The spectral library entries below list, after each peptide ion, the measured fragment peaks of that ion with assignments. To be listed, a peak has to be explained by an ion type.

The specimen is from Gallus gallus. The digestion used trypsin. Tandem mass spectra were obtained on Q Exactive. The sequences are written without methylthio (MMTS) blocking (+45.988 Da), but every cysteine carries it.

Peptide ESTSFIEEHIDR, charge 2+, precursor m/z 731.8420
110.072; 1000 = imm H
120.081; 382 = imm F
175.116; 742 = y1
189.086; 723 = a2
540.289; 419 = y4
669.331; 403 = y5
798.374; 813 = y6
911.458; 866 = y7
1058.526; 481 = y8
1145.554; 360 = y9
Match probability: 0.99

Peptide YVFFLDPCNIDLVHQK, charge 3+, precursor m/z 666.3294
110.072; 194 = imm H
120.081; 944 = imm F
136.076; 1000 = imm Y
147.113; 64 = y1
213.159; 46 = internal LV
233.165; 123 = internal FL-CO
235.144; 774 = a2
258.146; 101 = y2-NH3
261.159; 57 = internal FL
263.139; 258 = b2
275.171; 48 = y2
408.228; 53 = internal FFL
412.230; 247 = y3
606.795; 302 = y10++
739.408; 179 = y6
966.528; 97 = y8
1115.517; 75 = y9
1212.581; 287 = y10
1327.606; 92 = y11
Match probability: 0.99

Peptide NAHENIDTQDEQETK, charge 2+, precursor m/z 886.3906
110.072; 654 = imm H
147.113; 135 = y1
239.112; 78 = internal HE-CO
248.159; 376 = y2
267.109; 265 = internal HE
305.135; 293 = b3-H2O
323.146; 500 = b3
359.190; 155 = y3-H2O
377.203; 107 = y3
381.152; 85 = internal HEN
452.189; 301 = b4
488.237; 89 = y4-NH3
505.263; 163 = y4
549.206; 92 = b5-NH3
566.231; 248 = b5
616.292; 85 = y5-H2O
634.303; 242 = y5
679.316; 231 = b6
749.331; 153 = y6
784.841; 188 = y13-H2O++
793.849; 1000 = y13++
829.368; 89 = y14++
860.359; 98 = y7-NH3
978.437; 302 = y8
1093.464; 430 = y9
1138.478; 104 = b10
1206.549; 192 = y10
1267.518; 118 = b11
1303.558; 92 = y11-NH3
1320.591; 448 = y11
1395.577; 76 = b12
1431.613; 121 = y12-H2O
1449.635; 384 = y12
1524.618; 74 = b13
Match probability: 0.99